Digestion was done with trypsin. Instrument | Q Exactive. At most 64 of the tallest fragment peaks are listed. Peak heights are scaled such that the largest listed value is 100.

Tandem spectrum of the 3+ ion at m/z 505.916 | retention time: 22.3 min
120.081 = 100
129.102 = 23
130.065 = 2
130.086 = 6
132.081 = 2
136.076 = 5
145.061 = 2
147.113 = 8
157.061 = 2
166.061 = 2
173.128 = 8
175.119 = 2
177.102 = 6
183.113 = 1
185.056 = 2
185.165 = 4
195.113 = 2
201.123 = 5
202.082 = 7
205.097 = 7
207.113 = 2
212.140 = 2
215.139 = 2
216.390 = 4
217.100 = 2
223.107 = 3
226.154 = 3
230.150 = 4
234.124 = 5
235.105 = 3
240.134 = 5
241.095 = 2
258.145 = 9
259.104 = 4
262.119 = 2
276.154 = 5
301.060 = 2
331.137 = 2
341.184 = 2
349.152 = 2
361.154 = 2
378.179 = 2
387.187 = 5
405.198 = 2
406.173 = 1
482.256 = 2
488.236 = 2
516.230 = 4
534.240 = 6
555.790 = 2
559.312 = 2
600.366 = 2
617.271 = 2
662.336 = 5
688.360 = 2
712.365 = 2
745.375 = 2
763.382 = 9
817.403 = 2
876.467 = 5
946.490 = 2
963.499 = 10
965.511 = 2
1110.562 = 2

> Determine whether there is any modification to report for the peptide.
No modifications to list.

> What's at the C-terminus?
Lysine, symbol K.

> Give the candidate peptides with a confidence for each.
FGSNFSLTKEEEK
Chance of being right: 99%

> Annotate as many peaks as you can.
y1 (147.11), y2 (276.15), y3 (405.20), y4 (534.24), y5 (662.34), y6 (763.38), y7 (876.47), y8 (963.50), y8++ (482.26), y9 (1110.56), y9++ (555.79), b2 (205.10), b4 (406.17), y1-H2O (129.10), y1-NH3 (130.09), y2-H2O (258.15), y3-H2O (387.19), y4-H2O (516.23), y6-H2O (745.38), a2 (177.10), a4 (378.18), int. GS (145.06), int. SL-CO (173.13), int. SL-H2O (183.11), int. SL (201.12), int. SN (202.08), int. FS-CO (207.11), int. TK-H2O (212.14), int. LT (215.14), int. TK (230.15), int. NF-CO (234.12), int. FS (235.11), int. GSN-H2O (241.10), int. GSN (259.10), int. NF (262.12), int. SNF-H2O (331.14), int. SNF (349.15), int. TKEE (488.24), Imm-F (120.08)

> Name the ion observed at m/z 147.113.
Ion y1 is the peak at m/z 147.113: the last residue (K), charge 1+.

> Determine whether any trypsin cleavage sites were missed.
No cut occurred after K9, so the count is 1.